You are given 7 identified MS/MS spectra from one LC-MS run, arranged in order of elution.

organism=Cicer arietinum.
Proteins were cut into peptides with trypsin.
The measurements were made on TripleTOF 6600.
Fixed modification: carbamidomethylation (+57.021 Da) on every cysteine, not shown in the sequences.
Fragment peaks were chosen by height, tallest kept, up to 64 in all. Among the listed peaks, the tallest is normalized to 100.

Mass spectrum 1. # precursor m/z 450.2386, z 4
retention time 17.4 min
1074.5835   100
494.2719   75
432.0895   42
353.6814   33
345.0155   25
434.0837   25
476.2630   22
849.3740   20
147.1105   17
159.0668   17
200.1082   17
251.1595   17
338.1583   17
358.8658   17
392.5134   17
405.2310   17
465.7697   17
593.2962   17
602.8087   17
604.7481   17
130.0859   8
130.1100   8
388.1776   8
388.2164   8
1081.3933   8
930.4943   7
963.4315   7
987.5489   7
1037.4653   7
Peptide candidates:
#1 IHATATESGADQELVKK - probable, 90%
Elemental formula: C76H128N22O28 | Calculated monoisotopic mass: 1796.9268 Da | Cleavages seen: 5 of 16
Annotation:
1074.5835   100 y10+
494.2719   75 b5+
432.0895   42 n/a
353.6814   33 b7-H2O++
345.0155   25 n/a
434.0837   25 n/a
476.2630   22 b5-H2O+
849.3740   20 n/a
147.1105   17 y1+
159.0668   17 n/a
200.1082   17 n/a
251.1595   17 n/a
338.1583   17 n/a
358.8658   17 y10+++
392.5134   17 n/a
405.2310   17 b4-H2O+
465.7697   17 y8++
593.2962   17 n/a
602.8087   17 n/a
604.7481   17 n/a
130.0859   8 y1-NH3+
130.1100   8 n/a
388.1776   8 n/a
388.2164   8 n/a
1081.3933   8 n/a
930.4943   7 n/a
963.4315   7 n/a
987.5489   7 y9+
1037.4653   7 n/a

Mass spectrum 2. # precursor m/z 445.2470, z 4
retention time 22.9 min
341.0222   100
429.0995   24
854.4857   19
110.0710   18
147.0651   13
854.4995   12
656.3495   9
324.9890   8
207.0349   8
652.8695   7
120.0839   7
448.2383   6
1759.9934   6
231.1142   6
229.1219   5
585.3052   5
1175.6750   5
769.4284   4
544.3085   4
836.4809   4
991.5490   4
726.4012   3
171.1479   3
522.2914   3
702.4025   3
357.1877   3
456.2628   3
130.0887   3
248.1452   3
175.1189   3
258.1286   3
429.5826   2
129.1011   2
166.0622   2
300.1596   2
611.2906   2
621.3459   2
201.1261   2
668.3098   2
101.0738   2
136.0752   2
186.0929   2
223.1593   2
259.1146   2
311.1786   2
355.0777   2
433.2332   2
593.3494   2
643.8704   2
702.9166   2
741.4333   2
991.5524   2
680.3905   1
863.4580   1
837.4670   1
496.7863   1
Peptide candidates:
#1 QFVVEAIHPGRPNVSK - probable, 90%
Elemental formula: C80H128N24O22 | Calculated monoisotopic mass: 1776.9635 Da | Cleavages seen: 6 of 15
Annotation:
341.0222   100 n/a
429.0995   24 n/a
854.4857   19 y8+
110.0710   18 imm H
147.0651   13 n/a
854.4995   12 n/a
656.3495   9 b6-H2O+
324.9890   8 n/a
207.0349   8 n/a
652.8695   7 y12++
120.0839   7 imm F
448.2383   6 n/a
1759.9934   6 n/a
231.1142   6 n/a
229.1219   5 n/a
585.3052   5 b5-H2O+
1175.6750   5 y11+
769.4284   4 b7-H2O+
544.3085   4 y5+
836.4809   4 y8-H2O+
991.5490   4 y9+
726.4012   3 n/a
171.1479   3 n/a
522.2914   3 n/a
702.4025   3 y13++
357.1877   3 b3-H2O+
456.2628   3 b4-H2O+
130.0887   3 y1-NH3+
248.1452   3 a2+
175.1189   3 n/a
258.1286   3 b2-H2O+
429.5826   2 n/a
129.1011   2 n/a
166.0622   2 n/a
300.1596   2 internal VEA
611.2906   2 n/a
621.3459   2 n/a
201.1261   2 n/a
668.3098   2 n/a
101.0738   2 n/a
136.0752   2 n/a
186.0929   2 n/a
223.1593   2 n/a
259.1146   2 b2-NH3+
311.1786   2 n/a
355.0777   2 n/a
433.2332   2 n/a
593.3494   2 n/a
643.8704   2 n/a
702.9166   2 n/a
741.4333   2 n/a
991.5524   2 n/a
680.3905   1 n/a
863.4580   1 n/a
837.4670   1 y8-NH3+
496.7863   1 n/a

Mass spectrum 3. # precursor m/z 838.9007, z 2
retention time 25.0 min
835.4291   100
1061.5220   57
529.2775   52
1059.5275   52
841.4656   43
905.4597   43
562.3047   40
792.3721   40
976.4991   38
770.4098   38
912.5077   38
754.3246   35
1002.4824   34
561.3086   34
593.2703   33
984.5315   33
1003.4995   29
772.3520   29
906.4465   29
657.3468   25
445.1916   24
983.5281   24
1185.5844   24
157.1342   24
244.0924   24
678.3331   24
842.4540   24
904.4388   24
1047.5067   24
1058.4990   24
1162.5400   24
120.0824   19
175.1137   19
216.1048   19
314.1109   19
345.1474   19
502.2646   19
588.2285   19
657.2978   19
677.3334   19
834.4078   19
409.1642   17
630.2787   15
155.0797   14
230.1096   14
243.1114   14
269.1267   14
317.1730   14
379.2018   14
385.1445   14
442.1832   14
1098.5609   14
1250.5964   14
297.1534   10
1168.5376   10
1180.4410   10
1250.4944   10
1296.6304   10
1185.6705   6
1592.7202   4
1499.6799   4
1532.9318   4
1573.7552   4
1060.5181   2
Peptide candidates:
#1 ALDQSDAAAIQAAEM[Oxidation]R - probable, 90%
Elemental formula: C67H113N21O27S | Calculated monoisotopic mass: 1675.7835 Da | Cleavages seen: 6 of 15
Annotation:
835.4291   100 n/a
1061.5220   57 n/a
529.2775   52 y5-CH4SO+
1059.5275   52 n/a
841.4656   43 n/a
905.4597   43 y8+
562.3047   40 n/a
792.3721   40 n/a
976.4991   38 y9+
770.4098   38 n/a
912.5077   38 n/a
754.3246   35 b8-H2O+
1002.4824   34 n/a
561.3086   34 n/a
593.2703   33 y5+
984.5315   33 n/a
1003.4995   29 n/a
772.3520   29 b8+
906.4465   29 n/a
657.3468   25 n/a
445.1916   24 n/a
983.5281   24 y10-CH4SO+
1185.5844   24 y12-CH4SO+
157.1342   24 a2+
244.0924   24 n/a
678.3331   24 n/a
842.4540   24 n/a
904.4388   24 n/a
1047.5067   24 y10+
1058.4990   24 n/a
1162.5400   24 y11+
120.0824   19 n/a
175.1137   19 n/a
216.1048   19 n/a
314.1109   19 n/a
345.1474   19 n/a
502.2646   19 n/a
588.2285   19 n/a
657.2978   19 n/a
677.3334   19 n/a
834.4078   19 y7+
409.1642   17 n/a
630.2787   15 b6+
155.0797   14 n/a
230.1096   14 n/a
243.1114   14 n/a
269.1267   14 n/a
317.1730   14 n/a
379.2018   14 n/a
385.1445   14 n/a
442.1832   14 n/a
1098.5609   14 y11-CH4SO+
1250.5964   14 n/a
297.1534   10 n/a
1168.5376   10 n/a
1180.4410   10 n/a
1250.4944   10 n/a
1296.6304   10 n/a
1185.6705   6 n/a
1592.7202   4 n/a
1499.6799   4 n/a
1532.9318   4 n/a
1573.7552   4 n/a
1060.5181   2 n/a

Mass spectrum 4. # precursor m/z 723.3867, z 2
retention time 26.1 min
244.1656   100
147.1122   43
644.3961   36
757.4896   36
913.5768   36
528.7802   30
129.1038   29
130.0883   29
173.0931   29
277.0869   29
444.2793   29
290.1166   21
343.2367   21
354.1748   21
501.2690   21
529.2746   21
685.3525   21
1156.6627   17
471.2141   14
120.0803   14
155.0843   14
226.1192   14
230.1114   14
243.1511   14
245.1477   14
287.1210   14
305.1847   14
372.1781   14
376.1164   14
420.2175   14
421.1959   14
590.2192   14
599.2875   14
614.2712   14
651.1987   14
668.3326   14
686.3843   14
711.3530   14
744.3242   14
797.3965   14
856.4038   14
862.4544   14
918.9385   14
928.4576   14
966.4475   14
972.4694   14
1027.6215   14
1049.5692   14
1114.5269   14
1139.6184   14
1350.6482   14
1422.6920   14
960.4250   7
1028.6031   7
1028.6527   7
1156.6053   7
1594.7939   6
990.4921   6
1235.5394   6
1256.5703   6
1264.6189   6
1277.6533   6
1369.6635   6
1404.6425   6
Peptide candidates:
#1 AAM[Oxidation]ENGVLTVTVPK - secure, 99%
Elemental formula: C62H108N16O21S | Calculated monoisotopic mass: 1444.7596 Da | Cleavages seen: 10 of 13
Annotation:
244.1656   100 y2+
147.1122   43 y1+
644.3961   36 y6+
757.4896   36 y7+
913.5768   36 y9+
528.7802   30 n/a
129.1038   29 y1-H2O+
130.0883   29 y1-NH3+
173.0931   29 n/a
277.0869   29 n/a
444.2793   29 y4+
290.1166   21 b3+
343.2367   21 y3+
354.1748   21 n/a
501.2690   21 n/a
529.2746   21 n/a
685.3525   21 n/a
1156.6627   17 y11+
471.2141   14 n/a
120.0803   14 n/a
155.0843   14 n/a
226.1192   14 b3-CH4SO+
230.1114   14 n/a
243.1511   14 n/a
245.1477   14 n/a
287.1210   14 n/a
305.1847   14 n/a
372.1781   14 n/a
376.1164   14 n/a
420.2175   14 n/a
421.1959   14 n/a
590.2192   14 b6+
599.2875   14 n/a
614.2712   14 n/a
651.1987   14 n/a
668.3326   14 n/a
686.3843   14 n/a
711.3530   14 n/a
744.3242   14 n/a
797.3965   14 n/a
856.4038   14 n/a
862.4544   14 n/a
918.9385   14 n/a
928.4576   14 n/a
966.4475   14 n/a
972.4694   14 n/a
1027.6215   14 y10+
1049.5692   14 n/a
1114.5269   14 n/a
1139.6184   14 y11-NH3+
1350.6482   14 n/a
1422.6920   14 n/a
960.4250   7 n/a
1028.6031   7 n/a
1028.6527   7 n/a
1156.6053   7 n/a
1594.7939   6 n/a
990.4921   6 n/a
1235.5394   6 n/a
1256.5703   6 n/a
1264.6189   6 n/a
1277.6533   6 n/a
1369.6635   6 n/a
1404.6425   6 n/a

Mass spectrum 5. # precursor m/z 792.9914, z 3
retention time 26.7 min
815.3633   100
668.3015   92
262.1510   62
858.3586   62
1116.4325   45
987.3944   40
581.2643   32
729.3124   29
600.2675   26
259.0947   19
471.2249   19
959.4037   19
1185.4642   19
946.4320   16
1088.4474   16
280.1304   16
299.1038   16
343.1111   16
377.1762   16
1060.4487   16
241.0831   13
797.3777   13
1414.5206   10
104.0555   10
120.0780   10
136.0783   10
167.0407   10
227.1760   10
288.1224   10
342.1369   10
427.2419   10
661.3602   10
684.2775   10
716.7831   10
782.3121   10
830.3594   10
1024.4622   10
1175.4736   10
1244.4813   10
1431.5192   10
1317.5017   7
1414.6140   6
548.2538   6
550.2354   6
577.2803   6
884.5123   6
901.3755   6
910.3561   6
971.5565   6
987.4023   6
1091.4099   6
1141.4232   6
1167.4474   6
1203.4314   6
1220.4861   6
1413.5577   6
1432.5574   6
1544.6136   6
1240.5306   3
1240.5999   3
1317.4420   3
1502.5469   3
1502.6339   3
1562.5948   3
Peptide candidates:
#1 RGQEEEEEESNNMFSGFDSR - secure, 99%
Elemental formula: C95H141N29O41S | Calculated monoisotopic mass: 2375.9560 Da | Cleavages seen: 12 of 19
Annotation:
815.3633   100 y7+
668.3015   92 y6+
262.1510   62 y2+
858.3586   62 b7+
1116.4325   45 b9+
987.3944   40 n/a
581.2643   32 y5+
729.3124   29 b6+
600.2675   26 b5+
259.0947   19 n/a
471.2249   19 b4+
959.4037   19 a8+
1185.4642   19 b10-H2O+
946.4320   16 n/a
1088.4474   16 a9+
280.1304   16 n/a
299.1038   16 n/a
343.1111   16 n/a
377.1762   16 y3+
1060.4487   16 y9+
241.0831   13 n/a
797.3777   13 n/a
1414.5206   10 b12-NH3+
104.0555   10 imm M
120.0780   10 imm F
136.0783   10 n/a
167.0407   10 n/a
227.1760   10 n/a
288.1224   10 n/a
342.1369   10 n/a
427.2419   10 n/a
661.3602   10 n/a
684.2775   10 n/a
716.7831   10 n/a
782.3121   10 n/a
830.3594   10 a7+
1024.4622   10 n/a
1175.4736   10 n/a
1244.4813   10 y11-NH3+
1431.5192   10 n/a
1317.5017   7 b11+
1414.6140   6 n/a
548.2538   6 n/a
550.2354   6 n/a
577.2803   6 n/a
884.5123   6 n/a
901.3755   6 n/a
910.3561   6 n/a
971.5565   6 n/a
987.4023   6 b8+
1091.4099   6 n/a
1141.4232   6 n/a
1167.4474   6 n/a
1203.4314   6 n/a
1220.4861   6 n/a
1413.5577   6 b12-H2O+
1432.5574   6 n/a
1544.6136   6 b13-H2O+
1240.5306   3 n/a
1240.5999   3 n/a
1317.4420   3 n/a
1502.5469   3 n/a
1502.6339   3 n/a
1562.5948   3 b13+

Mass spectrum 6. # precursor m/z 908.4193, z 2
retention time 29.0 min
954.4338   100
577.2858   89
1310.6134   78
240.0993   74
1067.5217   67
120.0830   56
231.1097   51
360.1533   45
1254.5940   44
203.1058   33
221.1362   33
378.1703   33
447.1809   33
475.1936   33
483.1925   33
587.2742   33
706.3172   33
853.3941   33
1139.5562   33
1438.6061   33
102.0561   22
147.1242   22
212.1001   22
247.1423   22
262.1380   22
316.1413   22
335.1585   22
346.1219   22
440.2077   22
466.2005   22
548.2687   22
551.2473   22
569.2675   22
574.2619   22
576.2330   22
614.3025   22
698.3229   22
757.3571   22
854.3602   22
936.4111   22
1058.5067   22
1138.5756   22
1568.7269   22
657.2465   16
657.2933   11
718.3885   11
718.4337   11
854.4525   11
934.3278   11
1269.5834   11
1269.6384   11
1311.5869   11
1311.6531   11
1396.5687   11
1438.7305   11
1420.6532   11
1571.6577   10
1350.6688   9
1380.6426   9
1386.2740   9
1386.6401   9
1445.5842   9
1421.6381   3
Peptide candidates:
#1 FTEQGDALTFESEVDK - secure, 99%
Elemental formula: C79H118N18O31 | Calculated monoisotopic mass: 1814.8210 Da | Cleavages seen: 9 of 15
Annotation:
954.4338   100 y8+
577.2858   89 y5+
1310.6134   78 y12+
240.0993   74 n/a
1067.5217   67 y9+
120.0830   56 imm F
231.1097   51 b2-H2O+
360.1533   45 b3-H2O+
1254.5940   44 n/a
203.1058   33 n/a
221.1362   33 n/a
378.1703   33 b3+
447.1809   33 n/a
475.1936   33 n/a
483.1925   33 n/a
587.2742   33 n/a
706.3172   33 y6+
853.3941   33 y7+
1139.5562   33 n/a
1438.6061   33 b13-NH3+
102.0561   22 imm E
147.1242   22 n/a
212.1001   22 n/a
247.1423   22 n/a
262.1380   22 y2+
316.1413   22 n/a
335.1585   22 n/a
346.1219   22 internal ESE
440.2077   22 n/a
466.2005   22 n/a
548.2687   22 n/a
551.2473   22 n/a
569.2675   22 n/a
574.2619   22 n/a
576.2330   22 n/a
614.3025   22 n/a
698.3229   22 n/a
757.3571   22 n/a
854.3602   22 n/a
936.4111   22 n/a
1058.5067   22 n/a
1138.5756   22 y10+
1568.7269   22 n/a
657.2465   16 n/a
657.2933   11 n/a
718.3885   11 n/a
718.4337   11 n/a
854.4525   11 n/a
934.3278   11 n/a
1269.5834   11 n/a
1269.6384   11 n/a
1311.5869   11 n/a
1311.6531   11 n/a
1396.5687   11 n/a
1438.7305   11 n/a
1420.6532   11 y13-H2O+
1571.6577   10 n/a
1350.6688   9 n/a
1380.6426   9 n/a
1386.2740   9 n/a
1386.6401   9 n/a
1445.5842   9 n/a
1421.6381   3 y13-NH3+

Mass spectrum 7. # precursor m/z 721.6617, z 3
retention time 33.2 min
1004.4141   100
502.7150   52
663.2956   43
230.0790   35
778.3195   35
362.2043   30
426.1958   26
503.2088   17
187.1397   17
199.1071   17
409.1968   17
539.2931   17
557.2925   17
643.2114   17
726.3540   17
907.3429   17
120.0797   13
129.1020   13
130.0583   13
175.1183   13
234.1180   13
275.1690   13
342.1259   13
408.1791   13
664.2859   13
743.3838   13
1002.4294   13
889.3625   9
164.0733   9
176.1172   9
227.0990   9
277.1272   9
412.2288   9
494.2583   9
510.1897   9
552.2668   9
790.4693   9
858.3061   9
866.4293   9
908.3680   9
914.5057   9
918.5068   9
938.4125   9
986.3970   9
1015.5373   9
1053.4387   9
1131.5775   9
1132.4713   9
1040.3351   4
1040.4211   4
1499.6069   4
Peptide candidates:
#1 DNLTLWTSDIPEDGEDSQK - probable, 90%
Elemental formula: C91H139N23O38 | Calculated monoisotopic mass: 2161.9651 Da | Cleavages seen: 8 of 18
Annotation:
1004.4141   100 y9+
502.7150   52 y9++
663.2956   43 y6+
230.0790   35 b2+
778.3195   35 y7+
362.2043   30 y3+
426.1958   26 b4-H2O+
503.2088   17 n/a
187.1397   17 n/a
199.1071   17 n/a
409.1968   17 n/a
539.2931   17 b5-H2O+
557.2925   17 b5+
643.2114   17 n/a
726.3540   17 b6-NH3+
907.3429   17 n/a
120.0797   13 n/a
129.1020   13 y1-H2O+
130.0583   13 n/a
175.1183   13 n/a
234.1180   13 n/a
275.1690   13 y2+
342.1259   13 n/a
408.1791   13 n/a
664.2859   13 n/a
743.3838   13 b6+
1002.4294   13 n/a
889.3625   9 y8-H2O+
164.0733   9 n/a
176.1172   9 n/a
227.0990   9 n/a
277.1272   9 n/a
412.2288   9 n/a
494.2583   9 n/a
510.1897   9 n/a
552.2668   9 n/a
790.4693   9 n/a
858.3061   9 n/a
866.4293   9 n/a
908.3680   9 n/a
914.5057   9 n/a
918.5068   9 n/a
938.4125   9 n/a
986.3970   9 y9-H2O+
1015.5373   9 n/a
1053.4387   9 n/a
1131.5775   9 n/a
1132.4713   9 n/a
1040.3351   4 n/a
1040.4211   4 n/a
1499.6069   4 n/a